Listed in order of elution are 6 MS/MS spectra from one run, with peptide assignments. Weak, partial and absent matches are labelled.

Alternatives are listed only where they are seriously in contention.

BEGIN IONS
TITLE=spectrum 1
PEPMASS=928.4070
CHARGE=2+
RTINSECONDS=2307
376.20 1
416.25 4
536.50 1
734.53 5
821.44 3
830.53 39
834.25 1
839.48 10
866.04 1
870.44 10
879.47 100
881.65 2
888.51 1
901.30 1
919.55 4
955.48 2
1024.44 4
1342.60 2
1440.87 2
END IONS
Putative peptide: (+229.16)-ADS(+79.97)RSES(+79.97)PTC(+57.02)K(+229.16) (50%); or (+229.16)-ADSRS(+79.97)ES(+79.97)PTC(+57.02)K(+229.16) (45%)
From protein: FXYD domain-containing ion transport regulator 7 (Fxyd7, P59648)
Observed mass: 1854.799 Da
Fragment assignments for the leading candidate: 376.20 is y1; 416.25 is b2; 536.50 is y2; 734.53 is y4; 879.47 is p-H3PO4(2+); 919.55 is p-H2O(2+); 955.48 is b6; 1024.44 is b7-H3PO4; 1342.60 is y9-H3PO4; 1440.87 is y9

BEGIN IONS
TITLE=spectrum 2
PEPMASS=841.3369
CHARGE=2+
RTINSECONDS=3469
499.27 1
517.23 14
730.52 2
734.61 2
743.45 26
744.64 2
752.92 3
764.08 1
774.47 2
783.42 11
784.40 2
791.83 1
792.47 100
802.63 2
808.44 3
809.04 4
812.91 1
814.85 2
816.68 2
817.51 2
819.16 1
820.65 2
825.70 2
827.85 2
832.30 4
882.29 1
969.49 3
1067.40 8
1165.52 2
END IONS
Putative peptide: (+229.16)-DGDSGSLGS(+79.97)PSAS(+79.97)R (25%); or (+229.16)-DGDSGSLGS(+79.97)PS(+79.97)ASR (20%); or something unlisted (55%)
Observed mass: 1680.659 Da
Fragment assignments for the leading candidate: 517.23 is b3; 792.47 is p-H3PO4(2+); 832.30 is p-H2O(2+)

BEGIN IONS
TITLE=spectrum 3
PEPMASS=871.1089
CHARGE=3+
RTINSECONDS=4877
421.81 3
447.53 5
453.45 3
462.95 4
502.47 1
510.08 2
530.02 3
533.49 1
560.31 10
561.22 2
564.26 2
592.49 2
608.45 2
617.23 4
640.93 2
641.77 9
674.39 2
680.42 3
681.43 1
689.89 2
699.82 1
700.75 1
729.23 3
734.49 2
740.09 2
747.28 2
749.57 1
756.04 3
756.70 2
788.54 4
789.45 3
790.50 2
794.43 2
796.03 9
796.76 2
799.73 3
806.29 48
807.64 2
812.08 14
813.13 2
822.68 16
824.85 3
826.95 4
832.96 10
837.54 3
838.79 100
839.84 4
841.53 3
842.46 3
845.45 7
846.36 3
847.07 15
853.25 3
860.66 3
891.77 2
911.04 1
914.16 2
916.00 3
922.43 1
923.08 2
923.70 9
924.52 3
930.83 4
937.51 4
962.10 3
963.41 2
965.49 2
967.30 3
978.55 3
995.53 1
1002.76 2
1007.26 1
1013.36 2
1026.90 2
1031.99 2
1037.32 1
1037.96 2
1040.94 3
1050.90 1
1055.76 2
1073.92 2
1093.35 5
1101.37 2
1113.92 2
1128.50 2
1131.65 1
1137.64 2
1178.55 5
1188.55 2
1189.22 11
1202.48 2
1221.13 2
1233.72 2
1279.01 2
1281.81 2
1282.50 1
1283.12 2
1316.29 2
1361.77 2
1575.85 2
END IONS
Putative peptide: (+229.16)-ANSK(+229.16)S(+79.97)EGS(+79.97)PVLPHEPSK(+229.16) (65%); or (+229.16)-ANS(+79.97)K(+229.16)SEGS(+79.97)PVLPHEPSK(+229.16) (25%); or (+229.16)-ANS(+79.97)K(+229.16)S(+79.97)EGSPVLPHEPSK(+229.16) (10%)
From protein: Traf2 and NCK-interacting protein kinase (Tnik, P83510)
Observed mass: 2610.305 Da
Fragment assignments for the leading candidate: 560.31 is y3; 561.22 is y3+i; 641.77 is b8-H3PO4(2+) or b13(3+); 788.54 is b10(2+); 796.03 is b11-H3PO4(2+); 838.79 is p-H3PO4(3+); 841.53 is b4-H2O; 923.70 is y6; 924.52 is y6+i; 962.10 is b13(2+); 1055.76 is y14(2+); 1137.64 is b6-H2O; 1281.81 is b8-H3PO4; 1575.85 is b10

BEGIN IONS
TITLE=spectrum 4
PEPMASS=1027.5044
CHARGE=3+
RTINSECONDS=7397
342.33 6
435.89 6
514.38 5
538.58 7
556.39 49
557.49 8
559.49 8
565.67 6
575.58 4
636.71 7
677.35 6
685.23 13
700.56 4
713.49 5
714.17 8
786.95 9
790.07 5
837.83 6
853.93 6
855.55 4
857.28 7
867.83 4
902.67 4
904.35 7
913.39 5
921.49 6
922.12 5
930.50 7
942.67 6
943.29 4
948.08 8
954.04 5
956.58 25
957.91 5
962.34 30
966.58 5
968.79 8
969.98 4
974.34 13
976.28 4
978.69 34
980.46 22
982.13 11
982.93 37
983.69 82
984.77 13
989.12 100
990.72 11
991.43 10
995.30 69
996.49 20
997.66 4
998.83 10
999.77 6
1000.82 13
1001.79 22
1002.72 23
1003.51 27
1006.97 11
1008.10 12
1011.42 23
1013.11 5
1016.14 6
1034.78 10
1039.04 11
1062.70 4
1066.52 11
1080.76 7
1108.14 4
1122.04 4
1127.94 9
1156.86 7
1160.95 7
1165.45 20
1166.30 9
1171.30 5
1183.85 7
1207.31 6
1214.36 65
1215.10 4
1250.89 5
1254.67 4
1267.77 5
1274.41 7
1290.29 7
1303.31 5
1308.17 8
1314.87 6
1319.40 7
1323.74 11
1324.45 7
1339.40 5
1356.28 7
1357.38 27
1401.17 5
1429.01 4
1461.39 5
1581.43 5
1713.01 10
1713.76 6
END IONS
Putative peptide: (+229.16)-AVSS(+79.97)PPTS(+79.97)PRPGSAATISSSASNIVPPR (65%); or (+229.16)-AVS(+79.97)SPPTS(+79.97)PRPGSAATISSSASNIVPPR (10%); or something unlisted (25%)
Observed mass: 3079.491 Da
Fragment assignments for the leading candidate: 556.39 is b4-H3PO4; 557.49 is b4-H3PO4+i; 685.23 is b10(2+) or b11-H3PO4(2+); 700.56 is y14(2+); 713.49 is b12-H3PO4(2+); 978.69 is b18-H3PO4(2+); 982.93 is y20(2+); 995.30 is p-H3PO4(3+); 1066.52 is y21(2+); 1165.45 is y23(2+) or y24-H3PO4(2+); 1214.36 is y24(2+); 1356.28 is b26-H3PO4(2+)

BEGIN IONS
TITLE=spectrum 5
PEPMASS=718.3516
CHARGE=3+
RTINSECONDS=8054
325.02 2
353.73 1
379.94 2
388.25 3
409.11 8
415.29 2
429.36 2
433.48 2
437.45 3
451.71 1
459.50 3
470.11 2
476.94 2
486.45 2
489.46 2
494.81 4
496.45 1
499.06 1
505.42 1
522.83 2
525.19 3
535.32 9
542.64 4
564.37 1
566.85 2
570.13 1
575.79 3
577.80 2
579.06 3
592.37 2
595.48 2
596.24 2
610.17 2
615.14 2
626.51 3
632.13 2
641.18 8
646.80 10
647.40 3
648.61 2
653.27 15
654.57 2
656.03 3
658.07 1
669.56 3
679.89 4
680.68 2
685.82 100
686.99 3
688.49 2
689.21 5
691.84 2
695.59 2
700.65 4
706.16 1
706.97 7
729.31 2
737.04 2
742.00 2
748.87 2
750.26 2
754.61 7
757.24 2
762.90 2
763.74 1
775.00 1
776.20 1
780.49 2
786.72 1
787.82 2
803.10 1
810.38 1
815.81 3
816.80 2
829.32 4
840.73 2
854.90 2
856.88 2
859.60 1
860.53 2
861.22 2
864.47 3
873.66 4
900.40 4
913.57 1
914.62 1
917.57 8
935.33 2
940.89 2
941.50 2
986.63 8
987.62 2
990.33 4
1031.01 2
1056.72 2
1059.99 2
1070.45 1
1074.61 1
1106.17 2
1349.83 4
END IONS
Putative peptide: (+229.16)-SPQVLYS(+79.97)PVS(+79.97)PLSPHR (98%)
Mass error: +0.4 ppm
From protein: Protein bassoon (Bsn, O88737)
Observed mass: 2152.033 Da
Stretches of unproven order: S1-L5, P8-H15
Fragment assignments: 388.25 is y7-H3PO4(2+); 486.45 is y9-H3PO4(2+); 535.32 is y9(2+); 685.82 is p-H3PO4(3+); 688.49 is y6-H2O; 700.65 is y11(2+); 754.61 is b5; 780.49 is b12-H3PO4(2+); 917.57 is b6; 986.63 is b7-H3PO4; 987.62 is b7-H3PO4+i; 990.33 is b15(2+); 1349.83 is b10-H3PO4

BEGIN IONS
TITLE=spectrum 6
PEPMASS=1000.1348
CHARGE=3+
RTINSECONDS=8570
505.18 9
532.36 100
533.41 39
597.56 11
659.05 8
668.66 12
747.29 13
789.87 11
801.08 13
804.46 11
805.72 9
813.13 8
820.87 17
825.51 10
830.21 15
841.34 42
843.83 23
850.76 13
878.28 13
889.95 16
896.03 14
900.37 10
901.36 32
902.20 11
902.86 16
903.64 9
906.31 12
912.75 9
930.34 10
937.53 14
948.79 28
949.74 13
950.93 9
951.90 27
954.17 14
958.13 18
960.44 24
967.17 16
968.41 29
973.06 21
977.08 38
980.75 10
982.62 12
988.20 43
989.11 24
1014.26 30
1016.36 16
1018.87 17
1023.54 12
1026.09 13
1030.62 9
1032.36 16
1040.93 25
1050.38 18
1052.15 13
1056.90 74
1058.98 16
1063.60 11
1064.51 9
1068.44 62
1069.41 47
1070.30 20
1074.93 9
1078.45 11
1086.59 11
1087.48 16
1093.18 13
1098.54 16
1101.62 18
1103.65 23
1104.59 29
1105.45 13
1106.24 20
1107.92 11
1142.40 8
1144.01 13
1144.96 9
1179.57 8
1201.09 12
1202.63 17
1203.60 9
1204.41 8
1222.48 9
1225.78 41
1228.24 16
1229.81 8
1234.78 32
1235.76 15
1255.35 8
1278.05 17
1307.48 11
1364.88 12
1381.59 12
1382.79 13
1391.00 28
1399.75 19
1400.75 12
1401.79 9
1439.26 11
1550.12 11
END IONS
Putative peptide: (+229.16)-TVS(+79.97)VEGDAPGSDLSTAVDSPGSQPPYR (75%); or (+229.16)-T(+79.97)VSVEGDAPGSDLSTAVDSPGSQPPYR (20%)
From protein: IQ motif and Sec7 domain 2 (Iqsec2, A0A9L6KDT1)
Observed mass: 2997.383 Da
Fragment assignments for the leading candidate: 532.36 is y4; 533.41 is y4+i; 747.29 is y6; 804.46 is y7; 813.13 is b14(2+); 901.36 is y8; 902.20 is y8+i; 988.20 is y9; 989.11 is y9+i; 1058.98 is y21(2+); 1068.44 is b8; 1069.41 is b8+i; 1087.48 is y22(2+); 1103.65 is y10; 1202.63 is y11; 1203.60 is y11+i; 1222.48 is b10

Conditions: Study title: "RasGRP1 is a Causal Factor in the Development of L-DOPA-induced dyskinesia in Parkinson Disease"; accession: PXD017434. The biological material was derived from Mus musculus. Proteolysis: trypsin. Spectra were recorded on Orbitrap Fusion using CID fragmentation. Fragment m/z values are accurate only to about 0.5.